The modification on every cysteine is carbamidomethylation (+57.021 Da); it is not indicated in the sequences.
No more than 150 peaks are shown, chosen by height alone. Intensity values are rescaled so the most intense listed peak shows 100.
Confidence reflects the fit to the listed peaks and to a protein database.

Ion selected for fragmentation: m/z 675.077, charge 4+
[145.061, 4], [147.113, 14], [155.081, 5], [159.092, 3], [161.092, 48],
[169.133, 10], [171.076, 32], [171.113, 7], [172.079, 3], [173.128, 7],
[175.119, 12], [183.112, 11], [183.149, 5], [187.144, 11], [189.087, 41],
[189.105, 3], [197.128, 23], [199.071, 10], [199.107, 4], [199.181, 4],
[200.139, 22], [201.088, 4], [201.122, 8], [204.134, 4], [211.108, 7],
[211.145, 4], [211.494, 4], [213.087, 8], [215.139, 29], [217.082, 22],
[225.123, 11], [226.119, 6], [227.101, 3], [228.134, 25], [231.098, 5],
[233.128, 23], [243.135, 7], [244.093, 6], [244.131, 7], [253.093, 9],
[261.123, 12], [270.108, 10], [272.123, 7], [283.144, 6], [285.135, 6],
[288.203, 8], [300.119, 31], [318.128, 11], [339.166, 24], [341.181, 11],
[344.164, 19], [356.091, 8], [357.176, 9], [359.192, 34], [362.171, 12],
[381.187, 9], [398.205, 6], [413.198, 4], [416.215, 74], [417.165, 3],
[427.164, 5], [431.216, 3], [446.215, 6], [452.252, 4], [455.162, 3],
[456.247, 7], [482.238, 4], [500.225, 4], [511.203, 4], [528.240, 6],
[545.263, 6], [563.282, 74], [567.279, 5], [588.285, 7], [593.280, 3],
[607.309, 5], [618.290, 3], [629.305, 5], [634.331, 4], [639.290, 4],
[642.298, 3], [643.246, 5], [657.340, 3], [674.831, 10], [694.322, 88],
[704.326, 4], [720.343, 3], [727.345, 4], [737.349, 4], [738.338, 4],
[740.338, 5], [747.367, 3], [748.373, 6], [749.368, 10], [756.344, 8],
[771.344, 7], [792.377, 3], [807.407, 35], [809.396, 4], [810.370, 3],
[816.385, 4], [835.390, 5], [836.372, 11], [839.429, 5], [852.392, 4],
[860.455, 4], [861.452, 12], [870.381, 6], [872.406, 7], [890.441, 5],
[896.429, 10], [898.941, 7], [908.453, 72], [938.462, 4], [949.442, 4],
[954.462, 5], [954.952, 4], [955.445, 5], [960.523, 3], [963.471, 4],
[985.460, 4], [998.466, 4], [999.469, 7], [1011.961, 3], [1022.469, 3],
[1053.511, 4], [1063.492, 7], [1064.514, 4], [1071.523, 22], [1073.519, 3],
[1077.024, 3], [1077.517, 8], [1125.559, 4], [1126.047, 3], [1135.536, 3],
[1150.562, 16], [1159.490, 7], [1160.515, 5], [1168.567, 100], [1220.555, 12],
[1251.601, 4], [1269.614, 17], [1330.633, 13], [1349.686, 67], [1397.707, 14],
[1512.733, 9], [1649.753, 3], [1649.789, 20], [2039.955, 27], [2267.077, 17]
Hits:
1. TSELNLDQFHDKTPYTIMFGPDK [0.99]
Calculated monoisotopic mass: 2696.2792 Da
Cleavages seen: 19 of 22
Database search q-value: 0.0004
Identified fragments: y10 1168.567, y6 694.322, y5 563.282, y4 416.215, y8 908.453, a2 161.092, b2 189.087, y7 807.407, y3 359.192, b2-H2O 171.076, b3-H2O 300.119, int TI 215.139, y17 2039.955, int LN 228.134, int ELN-H2O 339.166, int PY-CO 233.128, int TI-H2O 197.128, y9 1071.523, int SE 217.082, int LN-CO 200.139, y14 1649.789, y11 1269.614, y19 2267.077, y10-H2O 1150.562, y1 147.113, y12 1397.707, int TPY 362.171, int PY 261.123, int EL-H2O 225.123, y3-H2O 341.181, int TI-CO 187.144, b3 318.128, int GPD 270.108, int SE-H2O 199.071, int HDK 381.187, int HD 253.093, int ELN 357.176, y13 1512.733, b7-NH3 756.344, int PD 213.087, int EL 243.135, y2-H2O 244.131, int LNLD 456.247, int TP-CO 171.113, y15 2+ 898.941, y4-H2O 398.205, int FH 285.135, b5 545.263, y8-NH3 2+ 446.215, int DQ 244.093, y8-H2O 890.441, y16-NH3 2+ 954.462, int GP 155.081, int TP 199.107, y11-H2O 1251.601, int HDKT 482.238, y14-H2O 2+ 816.385, y9-H2O 1053.511, b4-H2O 413.198, b10 2+ 593.280, y17-NH3 2+ 1011.961, b4 431.216, y18 2+ 1077.024, b2-H2O isotope 172.079

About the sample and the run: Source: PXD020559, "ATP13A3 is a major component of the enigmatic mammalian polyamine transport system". Organism: Cricetulus griseus. The peptides come from proteins digested with trypsin. MS instrument: Q Exactive HF. The peak lists were processed by MaxQuant, which moves fragments of known charge to their 1+ m/z.